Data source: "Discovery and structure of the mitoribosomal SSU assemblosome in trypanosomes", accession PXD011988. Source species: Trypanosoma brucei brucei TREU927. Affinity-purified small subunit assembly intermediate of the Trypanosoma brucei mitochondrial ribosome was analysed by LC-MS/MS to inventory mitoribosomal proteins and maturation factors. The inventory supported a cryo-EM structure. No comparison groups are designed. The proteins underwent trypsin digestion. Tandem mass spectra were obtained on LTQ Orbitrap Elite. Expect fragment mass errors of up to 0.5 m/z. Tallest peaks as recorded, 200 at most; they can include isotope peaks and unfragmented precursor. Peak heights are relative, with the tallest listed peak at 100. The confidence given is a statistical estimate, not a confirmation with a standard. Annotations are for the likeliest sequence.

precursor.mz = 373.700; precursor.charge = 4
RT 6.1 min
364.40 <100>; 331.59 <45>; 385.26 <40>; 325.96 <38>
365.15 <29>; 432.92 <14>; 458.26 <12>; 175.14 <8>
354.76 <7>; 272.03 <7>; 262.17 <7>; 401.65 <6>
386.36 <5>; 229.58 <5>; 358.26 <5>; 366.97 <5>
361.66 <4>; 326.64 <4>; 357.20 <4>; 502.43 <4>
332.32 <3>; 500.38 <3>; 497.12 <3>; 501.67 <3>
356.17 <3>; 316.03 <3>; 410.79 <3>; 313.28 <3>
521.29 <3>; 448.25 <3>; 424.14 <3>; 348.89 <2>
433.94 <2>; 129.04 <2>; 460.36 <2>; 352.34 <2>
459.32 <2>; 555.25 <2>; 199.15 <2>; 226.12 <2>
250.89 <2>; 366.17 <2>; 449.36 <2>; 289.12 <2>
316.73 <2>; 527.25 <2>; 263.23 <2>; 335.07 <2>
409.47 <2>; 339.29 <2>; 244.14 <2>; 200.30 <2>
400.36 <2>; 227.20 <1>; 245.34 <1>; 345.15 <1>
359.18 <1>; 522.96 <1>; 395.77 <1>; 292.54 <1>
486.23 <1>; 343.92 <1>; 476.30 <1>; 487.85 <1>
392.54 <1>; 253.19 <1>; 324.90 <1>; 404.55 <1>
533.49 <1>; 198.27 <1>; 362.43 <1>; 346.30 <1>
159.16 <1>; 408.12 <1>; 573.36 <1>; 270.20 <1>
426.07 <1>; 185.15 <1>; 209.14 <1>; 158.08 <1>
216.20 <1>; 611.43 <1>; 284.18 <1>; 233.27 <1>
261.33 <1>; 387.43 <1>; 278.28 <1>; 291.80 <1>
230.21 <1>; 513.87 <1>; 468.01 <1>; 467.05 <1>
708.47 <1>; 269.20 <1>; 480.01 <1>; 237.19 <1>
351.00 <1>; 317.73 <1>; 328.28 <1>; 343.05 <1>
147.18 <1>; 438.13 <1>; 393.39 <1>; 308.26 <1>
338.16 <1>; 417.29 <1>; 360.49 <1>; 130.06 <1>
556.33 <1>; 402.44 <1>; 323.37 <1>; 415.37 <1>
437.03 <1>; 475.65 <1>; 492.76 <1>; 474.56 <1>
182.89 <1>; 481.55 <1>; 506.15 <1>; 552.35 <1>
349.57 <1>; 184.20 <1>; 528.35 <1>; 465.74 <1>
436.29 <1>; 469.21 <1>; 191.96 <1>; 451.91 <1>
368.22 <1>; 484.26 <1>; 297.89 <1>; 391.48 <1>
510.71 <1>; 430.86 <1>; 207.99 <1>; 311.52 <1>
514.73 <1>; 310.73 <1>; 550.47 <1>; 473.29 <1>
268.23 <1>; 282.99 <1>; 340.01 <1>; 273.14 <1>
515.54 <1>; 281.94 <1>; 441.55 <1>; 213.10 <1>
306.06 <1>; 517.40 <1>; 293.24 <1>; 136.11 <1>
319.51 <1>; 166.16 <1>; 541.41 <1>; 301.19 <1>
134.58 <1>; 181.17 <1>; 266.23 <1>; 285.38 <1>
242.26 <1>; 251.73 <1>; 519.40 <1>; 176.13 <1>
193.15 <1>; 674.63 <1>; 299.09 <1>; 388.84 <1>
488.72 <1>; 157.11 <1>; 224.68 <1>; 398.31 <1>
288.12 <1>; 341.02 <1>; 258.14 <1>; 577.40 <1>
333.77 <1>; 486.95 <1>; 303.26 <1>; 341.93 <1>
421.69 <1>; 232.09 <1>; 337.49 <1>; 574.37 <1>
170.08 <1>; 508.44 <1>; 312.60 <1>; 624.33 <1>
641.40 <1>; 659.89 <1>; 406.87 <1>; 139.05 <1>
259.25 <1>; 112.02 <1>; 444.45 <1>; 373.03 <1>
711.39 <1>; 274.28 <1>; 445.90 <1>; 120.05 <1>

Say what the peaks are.
175.14: y1 | 262.17: y2 | 331.59: y7^3 | 354.76: y5^2 | 357.20: a3 | 385.26: b3 | 386.36: b3 13C | 432.92: y6^2 | 448.25: y3 | 500.38: b4

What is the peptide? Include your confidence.
LRDDKRPYWSR - confident

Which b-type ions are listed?
b3 and b4.